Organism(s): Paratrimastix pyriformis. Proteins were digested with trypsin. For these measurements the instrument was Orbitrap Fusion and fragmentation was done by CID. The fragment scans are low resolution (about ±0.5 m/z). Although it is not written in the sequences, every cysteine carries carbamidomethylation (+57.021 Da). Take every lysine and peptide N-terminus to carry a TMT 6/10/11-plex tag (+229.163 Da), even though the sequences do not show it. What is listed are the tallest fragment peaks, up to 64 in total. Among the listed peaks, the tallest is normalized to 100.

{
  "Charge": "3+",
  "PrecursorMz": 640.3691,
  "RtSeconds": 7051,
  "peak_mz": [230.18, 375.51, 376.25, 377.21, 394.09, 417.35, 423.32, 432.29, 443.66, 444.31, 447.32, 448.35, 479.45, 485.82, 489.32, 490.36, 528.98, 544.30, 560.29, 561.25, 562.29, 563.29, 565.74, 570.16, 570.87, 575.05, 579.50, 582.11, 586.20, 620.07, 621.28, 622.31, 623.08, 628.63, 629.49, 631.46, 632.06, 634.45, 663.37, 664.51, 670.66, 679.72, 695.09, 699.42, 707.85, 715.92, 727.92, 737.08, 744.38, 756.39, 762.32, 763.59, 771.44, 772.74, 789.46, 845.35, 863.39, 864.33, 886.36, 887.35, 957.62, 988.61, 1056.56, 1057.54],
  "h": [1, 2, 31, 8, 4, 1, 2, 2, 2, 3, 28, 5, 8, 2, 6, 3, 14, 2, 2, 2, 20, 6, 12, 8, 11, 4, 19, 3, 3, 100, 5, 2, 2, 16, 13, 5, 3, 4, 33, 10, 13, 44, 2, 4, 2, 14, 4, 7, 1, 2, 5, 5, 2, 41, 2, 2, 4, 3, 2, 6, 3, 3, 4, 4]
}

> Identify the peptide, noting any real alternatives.
LTMPVDAVTVTDAK, probability 0.99

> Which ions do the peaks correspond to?
376.25 -> y1 | 377.21 -> y1 M+1 | 432.29 -> y6 2+ | 444.31 -> b2 | 447.32 -> y2 | 448.35 -> y2 M+1 | 479.45 -> b7 2+ | 528.98 -> b8 2+ | 562.29 -> y3 | 563.29 -> y3 M+1 | 565.74 -> y9-H2O 2+ | 570.16 -> b9-H2O 2+ | 579.50 -> b9 2+ | 620.07 -> b10-H2O 2+ | 628.63 -> b10 2+ | 634.45 -> precursor-H2O 3+ | 663.37 -> y4 | 664.51 -> y4 M+1 | 670.66 -> b11-H2O 2+ | 679.72 -> b11 2+ | 727.92 -> b12-H2O 2+ | 737.08 -> b12 2+ | 762.32 -> y5 | 772.74 -> b13 2+ | 863.39 -> y6 | 957.62 -> b7 | 1056.56 -> b8

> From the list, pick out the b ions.
b2, b7, b8, b9, b10, b11, b12 and b13.